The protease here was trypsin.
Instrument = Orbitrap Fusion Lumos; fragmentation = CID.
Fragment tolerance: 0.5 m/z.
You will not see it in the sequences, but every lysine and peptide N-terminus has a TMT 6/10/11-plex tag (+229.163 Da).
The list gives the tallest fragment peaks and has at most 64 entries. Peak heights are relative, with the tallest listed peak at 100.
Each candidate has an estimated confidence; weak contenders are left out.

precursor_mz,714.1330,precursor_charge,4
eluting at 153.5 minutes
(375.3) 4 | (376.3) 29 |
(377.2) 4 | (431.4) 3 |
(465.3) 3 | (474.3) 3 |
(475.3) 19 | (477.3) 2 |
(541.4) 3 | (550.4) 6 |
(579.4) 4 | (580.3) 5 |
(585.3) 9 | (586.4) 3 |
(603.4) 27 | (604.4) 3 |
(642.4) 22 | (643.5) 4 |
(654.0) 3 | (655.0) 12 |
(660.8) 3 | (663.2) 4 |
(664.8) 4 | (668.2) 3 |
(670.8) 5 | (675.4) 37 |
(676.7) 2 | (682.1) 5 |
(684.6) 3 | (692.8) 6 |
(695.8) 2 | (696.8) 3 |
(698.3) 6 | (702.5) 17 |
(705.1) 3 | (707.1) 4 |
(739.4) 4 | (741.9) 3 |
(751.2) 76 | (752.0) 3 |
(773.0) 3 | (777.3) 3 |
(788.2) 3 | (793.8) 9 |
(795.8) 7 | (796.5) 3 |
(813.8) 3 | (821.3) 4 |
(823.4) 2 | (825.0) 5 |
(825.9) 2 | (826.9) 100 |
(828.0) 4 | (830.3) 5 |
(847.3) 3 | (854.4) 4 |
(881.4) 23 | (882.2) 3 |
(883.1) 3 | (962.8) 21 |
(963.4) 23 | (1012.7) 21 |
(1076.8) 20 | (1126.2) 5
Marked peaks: y1 = 376.3 | y3 = 603.4 | b18++ = 963.4 | b17++ = 881.4 | b19++ = 1012.7 | b20++ = 1076.8 | y2 = 475.3 | y4 = 702.5 | b12++ = 655.0 | b16++ = 825.0 | y1 isotope = 377.2 | y3 isotope = 604.4
Top hit: LAGEGEAGEHGAPAGDLYVQVQVK, probability 0.99
PTMs: only the fixed ones | Elemental formula: C120[13C]8H203N31[15N]2O40 | Monoisotopic mass: 2852.5074 Da